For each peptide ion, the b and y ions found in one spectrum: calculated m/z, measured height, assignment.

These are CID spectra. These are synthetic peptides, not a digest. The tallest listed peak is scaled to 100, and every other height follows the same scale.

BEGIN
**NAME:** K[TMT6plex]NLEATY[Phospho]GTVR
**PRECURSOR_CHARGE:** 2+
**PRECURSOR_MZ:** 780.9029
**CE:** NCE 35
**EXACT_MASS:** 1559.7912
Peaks
274.187: 5 = y2
375.235: 4 = y3
432.257: 6 = y4
443.763: 2 = b6^2
472.308: 38 = b2
565.278: 2 = b7^2
585.392: 21 = b3
593.789: 3 = b8^2
644.313: 2 = b9^2
675.286: 7 = y5
693.847: 5 = b10^2
714.435: 100 = b4
785.472: 11 = b5
847.371: 59 = y7
886.520: 15 = b6
976.414: 7 = y8
1089.498: 32 = y9
1129.549: 7 = b7
1186.571: 8 = b8
1203.541: 4 = y10
1287.618: 5 = b9
1386.687: 22 = b10
END

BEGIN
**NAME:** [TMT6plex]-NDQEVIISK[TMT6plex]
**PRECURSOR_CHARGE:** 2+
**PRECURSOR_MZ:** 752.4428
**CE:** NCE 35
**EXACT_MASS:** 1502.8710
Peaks
344.213: 14 = b1
345.242: 1 = y4^2
376.276: 22 = y1
459.240: 100 = b2
463.308: 61 = y2
576.392: 64 = y3
587.299: 19 = b3
689.476: 60 = y4
716.341: 68 = b4
788.544: 47 = y5
815.410: 68 = b5
917.587: 23 = y6
928.494: 72 = b6
1041.578: 53 = b7
1045.646: 80 = y7
1128.610: 13 = b8
1160.672: 15 = y8
END

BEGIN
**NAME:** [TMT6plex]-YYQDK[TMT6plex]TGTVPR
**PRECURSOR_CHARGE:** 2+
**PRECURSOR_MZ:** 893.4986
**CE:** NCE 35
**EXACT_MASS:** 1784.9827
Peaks
272.172: 3 = y2
371.240: 2 = y3
393.234: 11 = b1
472.288: 3 = y4
494.311: 43 = y7^2
529.309: 7 = y5
551.825: 2 = y8^2
556.297: 8 = b2
615.854: 2 = y9^2
629.348: 2 = b6^2
630.357: 6 = y6
657.858: 4 = b7^2
684.355: 7 = b3
697.385: 9 = y10^2
708.382: 13 = b8^2
757.916: 27 = b9^2
799.382: 100 = b4
806.443: 9 = b10^2
END

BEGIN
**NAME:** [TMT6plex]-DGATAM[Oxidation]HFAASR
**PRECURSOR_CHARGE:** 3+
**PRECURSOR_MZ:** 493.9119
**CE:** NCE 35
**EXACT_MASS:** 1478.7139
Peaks
333.188: 2 = y3
345.197: 7 = b1
404.225: 10 = y4
418.198: 2 = y7^2
453.716: 1 = y8^2
465.221: 9 = b7^2
473.256: 100 = b3
538.755: 4 = b8^2
539.759: 2 = y10^2
551.294: 11 = y5
574.303: 4 = b4
609.792: 1 = b10^2
645.341: 5 = b5
653.308: 1 = b11^2
688.353: 5 = y6
792.376: 5 = b6
END

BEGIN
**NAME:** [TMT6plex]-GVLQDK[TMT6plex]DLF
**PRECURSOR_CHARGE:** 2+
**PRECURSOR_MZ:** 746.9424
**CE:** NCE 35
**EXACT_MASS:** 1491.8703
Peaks
287.192: 6 = b1
386.260: 10 = b2
499.344: 9 = b3
550.347: 6 = b6^2
603.850: 10 = y8^2
607.861: 100 = b7^2
627.403: 11 = b4
664.403: 28 = b8^2
742.430: 2 = b5
751.455: 19 = y4
866.482: 6 = y5
994.541: 4 = y6
1107.625: 8 = y7
1206.693: 2 = y8
END

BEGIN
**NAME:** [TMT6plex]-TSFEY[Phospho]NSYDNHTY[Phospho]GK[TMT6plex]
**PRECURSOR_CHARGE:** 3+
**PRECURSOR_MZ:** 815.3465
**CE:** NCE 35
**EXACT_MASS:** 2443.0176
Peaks
331.218: 6 = b1
376.276: 8 = y1
389.191: 3 = y4^2
418.250: 6 = b2
433.297: 18 = y2
457.720: 21 = y5^2
514.742: 32 = y6^2
565.318: 4 = b3
572.255: 17 = y7^2
653.787: 11 = y8^2
676.327: 25 = y3
694.361: 12 = b4
697.303: 13 = y9^2
754.324: 6 = y10^2
777.375: 100 = y4
834.332: 15 = b11^2
875.839: 18 = y11^2
884.856: 5 = b12^2
914.433: 5 = y5
937.391: 6 = b5
940.361: 3 = y12^2
1006.371: 4 = b13^2
1013.895: 6 = y13^2
1028.476: 4 = y6
1034.882: 5 = b14^2
1051.433: 11 = b6
1057.411: 9 = y14^2
1138.466: 5 = b7
1143.503: 9 = y7
1301.529: 3 = b8
1416.556: 30 = b9
1530.599: 8 = b10
END

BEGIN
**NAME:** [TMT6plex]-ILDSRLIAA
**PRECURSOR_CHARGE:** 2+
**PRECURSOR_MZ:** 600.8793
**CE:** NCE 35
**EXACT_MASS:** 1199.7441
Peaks
315.700: 3 = y6^2
343.254: 5 = b1
407.753: 7 = b5^2
456.338: 4 = b2
464.295: 3 = b6^2
520.837: 10 = b7^2
543.361: 1 = y5
556.355: 13 = b8^2
571.365: 93 = b3
630.393: 100 = y6
745.420: 3 = y7
858.504: 9 = y8
END

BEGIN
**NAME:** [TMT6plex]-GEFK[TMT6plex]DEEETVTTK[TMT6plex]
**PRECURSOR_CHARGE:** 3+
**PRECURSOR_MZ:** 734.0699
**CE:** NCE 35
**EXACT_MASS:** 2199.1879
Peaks
287.192: 1 = b1
376.276: 14 = y1
416.234: 12 = b2
460.784: 7 = b4^2
477.323: 16 = y2
518.790: 100 = y7^2
563.303: 2 = b3
578.371: 61 = y3
582.819: 39 = b6^2
583.311: 4 = y8^2
647.340: 39 = b7^2
677.440: 20 = y4
711.861: 60 = b8^2
762.385: 54 = b9^2
778.487: 22 = y5
811.919: 30 = b10^2
819.454: 6 = y10^2
862.443: 14 = b11^2
892.988: 25 = y11^2
907.530: 15 = y6
912.967: 7 = b12^2
920.561: 1 = b4
1035.588: 2 = b5
1036.572: 14 = y7
1164.630: 1 = b6
1165.615: 34 = y8
1280.642: 4 = y9
1422.715: 2 = b8
1622.831: 2 = b10
END

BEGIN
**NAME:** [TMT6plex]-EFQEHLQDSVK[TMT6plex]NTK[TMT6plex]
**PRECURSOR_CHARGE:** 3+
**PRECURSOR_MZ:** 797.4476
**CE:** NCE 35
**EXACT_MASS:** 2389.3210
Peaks
359.213: 8 = b1
376.276: 15 = y1
450.724: 6 = b5^2
474.816: 9 = y4^2
477.323: 7 = y2
506.281: 4 = b2
507.266: 5 = b6^2
524.350: 5 = y5^2
567.866: 100 = y6^2
571.296: 3 = b7^2
591.366: 14 = y3
625.379: 5 = y7^2
628.809: 13 = b8^2
634.340: 12 = b3
672.325: 8 = b9^2
689.409: 11 = y8^2
721.859: 4 = b10^2
745.951: 23 = y9^2
763.382: 25 = b4
814.480: 21 = y10^2
879.002: 7 = y11^2
900.441: 26 = b5
943.031: 3 = y12^2
948.624: 9 = y4
957.510: 11 = b12^2
1008.034: 6 = b13^2
1013.525: 12 = b6
1047.693: 2 = y5
1134.725: 7 = y6
1141.584: 4 = b7
1249.752: 4 = y7
1256.611: 31 = b8
END

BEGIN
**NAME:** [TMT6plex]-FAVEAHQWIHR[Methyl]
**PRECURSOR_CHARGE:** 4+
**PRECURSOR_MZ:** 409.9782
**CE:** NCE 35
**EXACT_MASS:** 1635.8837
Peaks
163.600: 2 = y2^2
189.135: 6 = y1
209.124: 3 = y4^3
297.496: 12 = y6^3
313.182: 1 = y4^2
321.175: 51 = y7^3
326.194: 30 = y2
364.190: 6 = y8^3
377.239: 12 = b1
397.212: 15 = y9^3
439.278: 4 = y3
445.741: 34 = y6^2
448.276: 76 = b2
481.259: 52 = y7^2
483.593: 2 = b10^3
506.774: 11 = b7^2
545.781: 100 = y8^2
547.344: 38 = b3
595.315: 9 = y9^2
599.814: 28 = b8^2
625.357: 6 = y4
656.356: 3 = b9^2
676.387: 19 = b4
747.424: 4 = b5
753.415: 6 = y5
END

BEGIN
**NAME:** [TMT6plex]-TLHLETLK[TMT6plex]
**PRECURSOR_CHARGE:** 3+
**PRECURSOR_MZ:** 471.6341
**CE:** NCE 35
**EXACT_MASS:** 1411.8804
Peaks
245.184: 2 = y2^2
291.184: 70 = b3^2
295.707: 1 = y3^2
331.218: 2 = b1
347.726: 40 = b4^2
376.276: 62 = y1
412.247: 100 = b5^2
416.771: 4 = y5^2
444.302: 26 = b2
462.771: 8 = b6^2
485.300: 2 = y6^2
489.360: 33 = y2
519.313: 6 = b7^2
581.361: 66 = b3
590.407: 65 = y3
694.445: 5 = b4
719.450: 36 = y4
823.488: 1 = b5
832.534: 4 = y5
END

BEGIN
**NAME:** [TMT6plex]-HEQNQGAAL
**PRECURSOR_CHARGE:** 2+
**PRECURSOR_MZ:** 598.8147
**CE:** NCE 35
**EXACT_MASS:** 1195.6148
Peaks
367.229: 1 = b1
433.720: 8 = b5^2
459.256: 1 = y5
462.230: 33 = b6^2
496.272: 2 = b2
497.749: 97 = b7^2
533.267: 100 = b8^2
573.299: 1 = y6
624.330: 3 = b3
738.373: 3 = b4
866.432: 4 = b5
923.453: 1 = b6
994.490: 2 = b7
END

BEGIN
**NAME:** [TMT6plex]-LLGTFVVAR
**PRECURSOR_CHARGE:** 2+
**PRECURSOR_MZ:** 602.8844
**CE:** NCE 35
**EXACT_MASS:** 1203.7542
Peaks
175.119: 8 = y1
246.156: 3 = y2
343.254: 66 = b1
345.224: 5 = y3
431.761: 2 = y8^2
444.293: 7 = y4
456.338: 35 = b2
513.360: 12 = b3
591.361: 8 = y5
614.407: 14 = b4
692.409: 12 = y6
749.430: 75 = y7
761.476: 61 = b5
860.544: 70 = b6
862.515: 100 = y8
959.613: 42 = b7
1030.650: 34 = b8
END